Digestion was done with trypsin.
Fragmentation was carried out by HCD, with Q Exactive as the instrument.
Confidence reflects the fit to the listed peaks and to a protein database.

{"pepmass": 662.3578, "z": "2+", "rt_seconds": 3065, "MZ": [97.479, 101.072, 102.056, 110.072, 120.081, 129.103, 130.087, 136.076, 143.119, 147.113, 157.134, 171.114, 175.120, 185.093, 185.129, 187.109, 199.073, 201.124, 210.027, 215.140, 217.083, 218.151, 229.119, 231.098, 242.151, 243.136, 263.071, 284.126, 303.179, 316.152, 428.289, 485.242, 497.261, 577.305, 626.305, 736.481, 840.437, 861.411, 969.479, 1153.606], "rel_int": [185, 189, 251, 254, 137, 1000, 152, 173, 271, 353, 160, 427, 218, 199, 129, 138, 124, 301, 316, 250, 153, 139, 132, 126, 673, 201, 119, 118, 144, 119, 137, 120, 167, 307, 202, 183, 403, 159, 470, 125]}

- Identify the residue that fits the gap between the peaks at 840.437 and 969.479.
  A difference of 129.042 is observed; it matches glutamate (E), residue mass 129.043.

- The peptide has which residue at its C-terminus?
  It is arginine (R).

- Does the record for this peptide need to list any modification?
  Negative.

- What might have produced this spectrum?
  {"AVALETLEGHQR": "99%"}

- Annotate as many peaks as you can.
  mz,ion
242.15,b3
969.48,y8
171.11,b2
840.44,y7
577.31,y10++
143.12,a2
110.07,imm. H
102.06,imm. E
215.14,int. TL
175.12,y1
626.31,y5
243.14,int. LE
101.07,imm. Q
497.26,y4
157.13,int. AL-CO
303.18,y2
185.13,int. AL
231.10,int. ET
1153.61,y10
485.24,y8++

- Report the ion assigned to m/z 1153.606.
  You are looking at y10 at m/z 1153.606, which corresponds to the last 10 residues (ALETLEGHQR), charge 1+.

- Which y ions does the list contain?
  y1, y2, y4, y5, y7, y8 and y10.

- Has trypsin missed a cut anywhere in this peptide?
  There are none.